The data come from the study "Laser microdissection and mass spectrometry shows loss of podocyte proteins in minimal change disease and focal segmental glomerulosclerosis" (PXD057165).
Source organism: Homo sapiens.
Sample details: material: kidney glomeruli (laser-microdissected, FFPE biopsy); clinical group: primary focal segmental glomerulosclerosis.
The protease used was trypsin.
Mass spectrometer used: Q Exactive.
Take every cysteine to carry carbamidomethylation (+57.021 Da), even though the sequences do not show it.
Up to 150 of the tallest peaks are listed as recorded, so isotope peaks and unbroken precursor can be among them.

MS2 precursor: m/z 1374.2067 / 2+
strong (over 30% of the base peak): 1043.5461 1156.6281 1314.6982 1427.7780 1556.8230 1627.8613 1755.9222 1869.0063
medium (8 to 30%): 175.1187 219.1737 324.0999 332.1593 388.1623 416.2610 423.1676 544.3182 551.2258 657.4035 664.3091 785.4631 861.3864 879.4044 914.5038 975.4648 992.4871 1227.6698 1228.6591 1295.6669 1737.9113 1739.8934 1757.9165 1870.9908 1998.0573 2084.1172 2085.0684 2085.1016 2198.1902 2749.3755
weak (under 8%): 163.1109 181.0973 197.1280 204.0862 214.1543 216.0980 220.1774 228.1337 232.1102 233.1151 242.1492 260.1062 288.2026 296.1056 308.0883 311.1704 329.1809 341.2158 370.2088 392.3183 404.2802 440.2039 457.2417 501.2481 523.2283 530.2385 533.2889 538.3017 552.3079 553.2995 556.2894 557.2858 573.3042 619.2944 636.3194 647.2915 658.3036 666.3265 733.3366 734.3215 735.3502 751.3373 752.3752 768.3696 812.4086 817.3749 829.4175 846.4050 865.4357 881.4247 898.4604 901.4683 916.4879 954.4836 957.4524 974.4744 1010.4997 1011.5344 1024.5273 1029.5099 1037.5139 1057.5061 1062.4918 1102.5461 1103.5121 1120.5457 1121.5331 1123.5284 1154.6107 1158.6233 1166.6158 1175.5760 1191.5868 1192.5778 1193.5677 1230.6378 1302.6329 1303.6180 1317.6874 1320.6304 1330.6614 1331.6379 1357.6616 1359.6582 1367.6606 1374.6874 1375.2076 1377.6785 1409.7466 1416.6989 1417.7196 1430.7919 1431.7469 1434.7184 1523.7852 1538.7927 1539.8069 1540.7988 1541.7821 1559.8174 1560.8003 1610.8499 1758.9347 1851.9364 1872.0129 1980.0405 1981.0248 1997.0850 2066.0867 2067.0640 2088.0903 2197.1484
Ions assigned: 175.12 [y1]; 288.20 [y2]; 416.26 [y3]; 544.32 [y4]; 657.40 [y5]; 785.46 [y6]; 914.50 [y7]; 1043.55 [y8]; 1156.63 [y9]; 1227.67 [y10]; 1314.70 [y11]; 1427.78 [y12]; 1556.82 [y13]; 1627.86 [y14]; 1755.92 [y15]; 1869.01 [y16]; 1997.09 [y17]; 2084.12 [y18]; 324.10 [b2]; 423.17 [b3]; 551.23 [b4]; 664.31 [b5]; 751.34 [b6]; 879.40 [b7]; 992.49 [b8]; 1120.55 [b9]; 1191.59 [b10]; 1320.63 [b11]; 1539.81 [y13-NH3]; 1610.85 [y14-NH3]; 1737.91 [y15-H2O]; 1980.04 [y17-NH3]; 2066.09 [y18-H2O]; 2067.06 [y18-NH3]; 1154.61 [y20-NH3++]; 647.29 [b5-NH3]; 733.34 [b6-H2O]; 734.32 [b6-NH3]; 861.39 [b7-H2O]; 974.47 [b8-H2O]; 975.46 [b8-NH3]; 1102.55 [b9-H2O]; 1103.51 [b9-NH3]; 296.11 [a2]; 636.32 [a5]; 214.15 [int QL-CO]; 216.10 [int SQ]; 228.13 [int VQ]; 232.11 [int CV-CO]; 242.15 [int QL]; 260.11 [int CV]; 311.17 [int QLS-H2O]; 329.18 [int QLS]; 341.22 [int VQL]; 370.21 [int QIQ]; 388.16 [int CVQ]; 457.24 [int QLSQ]; 501.25 [int CVQL]; 1540.80 [y13-NH3 M+1]
Suggested sequence: YCVQLSQIQAQ(deam)ISALEEQLQQIR
Confidence: 0.99
Elemental formula: C118H195N33O40S | Precursor error: +1.0 ppm | Cleavages seen: 21 of 22 | Protein match: Keratin, type I cytoskeletal 10 (KRT10, P13645) | Protein positions: 400-422 | Taxon: Homo sapiens | Order taken from the database: Y1-C2